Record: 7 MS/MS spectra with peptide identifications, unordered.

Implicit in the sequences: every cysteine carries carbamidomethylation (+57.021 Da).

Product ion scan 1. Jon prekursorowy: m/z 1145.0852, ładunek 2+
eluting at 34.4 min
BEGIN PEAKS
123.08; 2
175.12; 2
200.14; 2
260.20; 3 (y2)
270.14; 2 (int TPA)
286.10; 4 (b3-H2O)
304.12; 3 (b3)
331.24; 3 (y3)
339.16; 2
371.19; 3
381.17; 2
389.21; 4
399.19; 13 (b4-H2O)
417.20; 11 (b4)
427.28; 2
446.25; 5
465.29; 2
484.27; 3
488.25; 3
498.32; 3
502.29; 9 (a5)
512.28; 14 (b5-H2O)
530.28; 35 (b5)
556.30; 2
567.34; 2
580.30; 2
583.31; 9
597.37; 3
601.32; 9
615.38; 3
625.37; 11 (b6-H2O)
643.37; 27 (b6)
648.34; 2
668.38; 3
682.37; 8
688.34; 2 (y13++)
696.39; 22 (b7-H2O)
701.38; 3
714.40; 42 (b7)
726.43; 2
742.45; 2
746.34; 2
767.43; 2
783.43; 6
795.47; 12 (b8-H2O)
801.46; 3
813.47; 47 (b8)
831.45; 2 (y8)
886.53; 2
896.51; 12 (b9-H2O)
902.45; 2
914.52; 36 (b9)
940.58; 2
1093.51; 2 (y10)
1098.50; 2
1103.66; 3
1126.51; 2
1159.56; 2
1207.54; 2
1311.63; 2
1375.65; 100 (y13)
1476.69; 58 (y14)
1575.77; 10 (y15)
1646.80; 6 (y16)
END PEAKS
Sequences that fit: {"ESSLILAVTPANM(ox)DLANSDALK": "near certain, 99%"}
Matched intensity: 81%
Bond coverage: 11 of 21
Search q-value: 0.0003
From protein: Dynamin-2 (DNM2, P50570)
Protein's organism: Homo sapiens

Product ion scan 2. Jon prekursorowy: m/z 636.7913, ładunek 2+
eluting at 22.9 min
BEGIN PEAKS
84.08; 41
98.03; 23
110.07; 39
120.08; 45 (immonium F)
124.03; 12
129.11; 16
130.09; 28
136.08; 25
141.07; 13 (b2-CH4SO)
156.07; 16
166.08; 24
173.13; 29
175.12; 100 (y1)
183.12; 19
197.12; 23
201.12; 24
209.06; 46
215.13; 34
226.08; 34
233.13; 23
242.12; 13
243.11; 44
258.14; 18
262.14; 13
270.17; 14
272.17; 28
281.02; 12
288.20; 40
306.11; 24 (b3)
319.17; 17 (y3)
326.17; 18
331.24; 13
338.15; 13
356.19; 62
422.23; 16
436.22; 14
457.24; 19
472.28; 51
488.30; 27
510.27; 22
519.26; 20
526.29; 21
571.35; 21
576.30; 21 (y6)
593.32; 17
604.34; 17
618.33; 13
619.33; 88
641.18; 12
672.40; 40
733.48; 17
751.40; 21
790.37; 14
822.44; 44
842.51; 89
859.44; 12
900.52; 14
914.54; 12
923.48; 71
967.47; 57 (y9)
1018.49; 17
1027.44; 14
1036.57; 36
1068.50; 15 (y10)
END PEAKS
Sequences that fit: {"GM(ox)TPFM(ox)SAVSGR": "very likely, 90%"}
Matched intensity: 16%
Bond coverage: 5 of 11
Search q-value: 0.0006
From protein: E3 ubiquitin-protein ligase UBR5 (UBR5, O95071)
Protein's organism: Homo sapiens

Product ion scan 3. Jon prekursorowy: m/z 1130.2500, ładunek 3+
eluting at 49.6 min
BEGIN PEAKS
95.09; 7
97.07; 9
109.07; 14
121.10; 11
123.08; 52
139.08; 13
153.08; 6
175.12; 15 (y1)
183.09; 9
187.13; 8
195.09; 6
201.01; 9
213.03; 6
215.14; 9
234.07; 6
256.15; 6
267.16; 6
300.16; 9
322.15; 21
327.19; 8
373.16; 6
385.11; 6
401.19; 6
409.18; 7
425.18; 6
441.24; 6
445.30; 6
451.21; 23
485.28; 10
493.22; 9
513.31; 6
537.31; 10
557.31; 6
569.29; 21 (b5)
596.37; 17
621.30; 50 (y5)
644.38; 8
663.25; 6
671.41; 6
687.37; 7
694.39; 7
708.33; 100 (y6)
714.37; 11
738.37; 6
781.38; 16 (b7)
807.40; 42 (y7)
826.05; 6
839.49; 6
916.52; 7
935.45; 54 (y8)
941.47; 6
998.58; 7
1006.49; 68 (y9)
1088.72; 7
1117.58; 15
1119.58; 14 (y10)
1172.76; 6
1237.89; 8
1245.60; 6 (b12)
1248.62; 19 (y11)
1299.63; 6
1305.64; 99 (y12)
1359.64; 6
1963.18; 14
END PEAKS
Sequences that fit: {"LKDPDPDPNPGVINNVLATIGELAQVSGLEM(ox)R": "very likely, 90%"}
Matched intensity: 51%
Bond coverage: 12 of 31
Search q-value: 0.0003
From protein: Serine/threonine-protein kinase mTOR (MTOR, P42345)
Protein's organism: Homo sapiens

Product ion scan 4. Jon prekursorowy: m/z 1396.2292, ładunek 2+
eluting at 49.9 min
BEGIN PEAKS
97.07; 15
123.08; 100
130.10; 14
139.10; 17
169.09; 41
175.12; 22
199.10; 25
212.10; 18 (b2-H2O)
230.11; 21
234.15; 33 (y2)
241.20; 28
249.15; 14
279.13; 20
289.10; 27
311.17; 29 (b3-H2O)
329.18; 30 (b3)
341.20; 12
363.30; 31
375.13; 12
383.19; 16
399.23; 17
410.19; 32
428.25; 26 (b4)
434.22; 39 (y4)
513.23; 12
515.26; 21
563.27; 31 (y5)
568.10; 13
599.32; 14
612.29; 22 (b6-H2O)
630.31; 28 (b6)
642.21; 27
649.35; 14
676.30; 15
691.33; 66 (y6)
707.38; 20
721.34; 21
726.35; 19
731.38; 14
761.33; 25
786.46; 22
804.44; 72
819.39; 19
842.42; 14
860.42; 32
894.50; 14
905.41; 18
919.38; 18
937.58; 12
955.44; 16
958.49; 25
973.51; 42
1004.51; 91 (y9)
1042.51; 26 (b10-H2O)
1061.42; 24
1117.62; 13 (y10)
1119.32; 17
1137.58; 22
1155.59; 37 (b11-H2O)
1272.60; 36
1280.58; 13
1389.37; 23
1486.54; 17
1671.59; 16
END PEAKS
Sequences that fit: {"QTVVSDTELSIVESSVISLLQEAESK": "very likely, 90%"}
Matched intensity: 30%
Bond coverage: 9 of 25
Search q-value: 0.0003
From protein: WD repeat-containing protein 11 (WDR11, Q9BZH6)
Protein's organism: Homo sapiens

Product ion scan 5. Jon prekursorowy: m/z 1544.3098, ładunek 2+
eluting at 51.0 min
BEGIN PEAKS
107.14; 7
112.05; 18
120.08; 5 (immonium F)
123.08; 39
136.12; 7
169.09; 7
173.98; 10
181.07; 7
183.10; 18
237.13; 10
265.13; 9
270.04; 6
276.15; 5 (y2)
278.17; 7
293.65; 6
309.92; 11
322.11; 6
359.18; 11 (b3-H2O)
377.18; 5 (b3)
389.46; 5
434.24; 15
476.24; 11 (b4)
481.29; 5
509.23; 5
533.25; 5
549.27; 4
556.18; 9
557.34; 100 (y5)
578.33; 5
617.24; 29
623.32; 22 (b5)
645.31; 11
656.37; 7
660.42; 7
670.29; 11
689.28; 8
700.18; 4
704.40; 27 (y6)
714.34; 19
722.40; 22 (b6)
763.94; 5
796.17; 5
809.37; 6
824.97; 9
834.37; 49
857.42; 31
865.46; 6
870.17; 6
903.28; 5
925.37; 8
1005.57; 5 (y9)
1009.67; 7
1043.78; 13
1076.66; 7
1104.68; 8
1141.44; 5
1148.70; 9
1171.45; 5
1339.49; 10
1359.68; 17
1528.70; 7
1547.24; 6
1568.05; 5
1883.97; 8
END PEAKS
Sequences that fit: {"FTQVFVDPLTVIDM(ox)EFIASTLFPAIEK": "very likely, 90%"}
Matched intensity: 28%
Bond coverage: 8 of 26
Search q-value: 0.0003
From protein: Midasin (MDN1, Q9NU22)
Protein's organism: Homo sapiens

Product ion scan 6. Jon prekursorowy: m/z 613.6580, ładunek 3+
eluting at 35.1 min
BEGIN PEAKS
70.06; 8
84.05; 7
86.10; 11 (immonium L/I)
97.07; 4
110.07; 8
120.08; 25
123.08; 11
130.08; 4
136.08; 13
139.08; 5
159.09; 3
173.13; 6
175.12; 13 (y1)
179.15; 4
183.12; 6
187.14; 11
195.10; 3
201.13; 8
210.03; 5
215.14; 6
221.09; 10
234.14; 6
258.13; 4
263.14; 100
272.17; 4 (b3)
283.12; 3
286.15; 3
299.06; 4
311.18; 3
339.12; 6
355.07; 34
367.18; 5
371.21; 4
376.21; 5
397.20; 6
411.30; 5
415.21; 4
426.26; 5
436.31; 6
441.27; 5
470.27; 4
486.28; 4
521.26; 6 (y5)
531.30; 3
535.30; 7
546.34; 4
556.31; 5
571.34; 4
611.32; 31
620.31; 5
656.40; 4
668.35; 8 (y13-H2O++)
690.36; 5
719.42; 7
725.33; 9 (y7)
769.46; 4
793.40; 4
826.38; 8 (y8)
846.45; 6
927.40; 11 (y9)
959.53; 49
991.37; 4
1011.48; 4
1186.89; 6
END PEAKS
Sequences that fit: {"TGIVDISILTTGM(ox)SATSR": "very likely, 90%"}
Matched intensity: 12%
Bond coverage: 6 of 17
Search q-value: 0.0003
From protein: DNA replication licensing factor MCM4 (MCM4, P33991)
Protein's organism: Homo sapiens

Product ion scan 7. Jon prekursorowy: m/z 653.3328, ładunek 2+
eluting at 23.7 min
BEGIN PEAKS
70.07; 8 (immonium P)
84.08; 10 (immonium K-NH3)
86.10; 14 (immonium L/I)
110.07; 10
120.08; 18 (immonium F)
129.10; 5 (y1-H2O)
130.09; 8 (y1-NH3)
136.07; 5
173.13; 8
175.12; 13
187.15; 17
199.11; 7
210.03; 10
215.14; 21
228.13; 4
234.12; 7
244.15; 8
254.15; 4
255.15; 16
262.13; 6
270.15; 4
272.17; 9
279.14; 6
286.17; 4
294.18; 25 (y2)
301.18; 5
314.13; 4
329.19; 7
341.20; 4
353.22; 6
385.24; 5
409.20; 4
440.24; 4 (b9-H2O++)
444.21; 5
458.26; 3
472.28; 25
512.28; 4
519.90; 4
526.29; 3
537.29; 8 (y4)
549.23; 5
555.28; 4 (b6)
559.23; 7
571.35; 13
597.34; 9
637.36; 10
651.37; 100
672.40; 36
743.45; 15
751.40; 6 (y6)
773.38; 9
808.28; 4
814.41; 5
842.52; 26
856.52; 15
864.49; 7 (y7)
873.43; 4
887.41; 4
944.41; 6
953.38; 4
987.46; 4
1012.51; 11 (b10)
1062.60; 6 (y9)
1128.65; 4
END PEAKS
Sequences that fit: {"GADPTLVDKDFK": "very likely, 90%"}
Matched intensity: 20%
Bond coverage: 5 of 11
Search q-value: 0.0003
From protein: Ankyrin repeat domain-containing protein 55 (ANKRD55, Q3KP44)
Protein's organism: Homo sapiens

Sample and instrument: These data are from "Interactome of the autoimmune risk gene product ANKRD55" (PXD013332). The sample derives from Homo sapiens. Proteolytic enzyme: trypsin. Fragmentation used: CID.